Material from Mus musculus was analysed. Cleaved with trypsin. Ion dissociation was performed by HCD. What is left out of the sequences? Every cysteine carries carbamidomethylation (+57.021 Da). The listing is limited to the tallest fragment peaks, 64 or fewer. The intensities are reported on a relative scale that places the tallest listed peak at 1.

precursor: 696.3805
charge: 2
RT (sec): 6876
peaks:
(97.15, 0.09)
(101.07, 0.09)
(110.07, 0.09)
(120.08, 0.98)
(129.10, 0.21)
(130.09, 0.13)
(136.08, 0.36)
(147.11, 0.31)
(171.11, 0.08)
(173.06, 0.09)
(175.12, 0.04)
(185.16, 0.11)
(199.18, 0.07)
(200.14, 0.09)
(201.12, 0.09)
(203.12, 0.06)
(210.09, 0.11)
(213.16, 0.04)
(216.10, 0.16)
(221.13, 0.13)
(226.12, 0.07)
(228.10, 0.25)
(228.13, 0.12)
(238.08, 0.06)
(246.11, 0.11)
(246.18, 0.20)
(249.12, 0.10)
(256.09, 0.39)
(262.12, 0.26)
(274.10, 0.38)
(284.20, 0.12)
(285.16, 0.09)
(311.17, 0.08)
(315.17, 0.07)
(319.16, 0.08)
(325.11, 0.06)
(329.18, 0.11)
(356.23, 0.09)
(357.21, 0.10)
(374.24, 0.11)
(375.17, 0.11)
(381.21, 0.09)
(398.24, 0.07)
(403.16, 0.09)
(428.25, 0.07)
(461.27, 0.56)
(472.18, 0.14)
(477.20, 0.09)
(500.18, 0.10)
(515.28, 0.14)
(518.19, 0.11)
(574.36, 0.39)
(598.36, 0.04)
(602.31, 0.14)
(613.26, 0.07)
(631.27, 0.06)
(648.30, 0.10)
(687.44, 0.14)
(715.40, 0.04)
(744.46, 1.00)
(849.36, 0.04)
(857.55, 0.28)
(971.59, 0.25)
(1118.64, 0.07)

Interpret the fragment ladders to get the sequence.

The neutral mass is 1390.746 Da for the 2+ precursor at m/z 696.3805.

y series | from C-terminus | start H2O + H+ (19.018):
y1 147.11: +128.09 = K
y2 246.18: +99.07 = V
y3 374.24: +128.06 = Q
y4 461.27: +87.03 = S
y5 574.36: +113.09 = L/I
y6 687.44: +113.08 = L/I
y7 744.46: +57.02 = G
y8 857.55: +113.09 = L/I
y9 971.59: +114.04 = N
The last y ion falls 420.16 short of MH+, which corresponds to an unresolved gap

b series from the N-terminal end, starting value H+ (1.007):
b2 173.06: +172.05 = tentatively D + G, order unknown
b3 274.10: +101.04 = T
b(n) 648.30: +374.20 = an unresolved gap

Across the two ladders, b 274.10 to the complement of y 971.59: 147.07 = F

What the steps support is <gap 172.05>TFNLGLLSQVK; they leave the rest open. L stands for leucine or isoleucine, which have the same mass.

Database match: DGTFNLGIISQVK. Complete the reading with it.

- DG: calculated 172.048, observed 172.05
Total: 1390.746 Da calculated, 1390.746 Da from the precursor.

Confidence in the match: secure
Ion assignments:
101.07: immonium Q
120.08: immonium F
129.10: y1-18
130.09: y1-17
147.11: y1
171.11: int. LG
173.06: b2
200.14: int. NL-28
201.12: int. IS
216.10: int. SQ
221.13: int. TF-28
228.13: int. NL
246.11: a3
246.18: y2
249.12: int. TF
256.09: b3-18
262.12: int. FN
274.10: b3
284.20: int. LGI
285.16: int. NLG
311.17: int. ISQ-18
315.17: int. SQV
329.18: int. ISQ
356.23: y3-18
357.21: y3-17
374.24: y3
398.24: int. NLGI
403.16: b4-18
428.25: int. ISQV
461.27: y4
518.19: b5-17
574.36: y5
631.27: b6-17
648.30: b6
687.44: y6
744.46: y7
857.55: y8
971.59: y9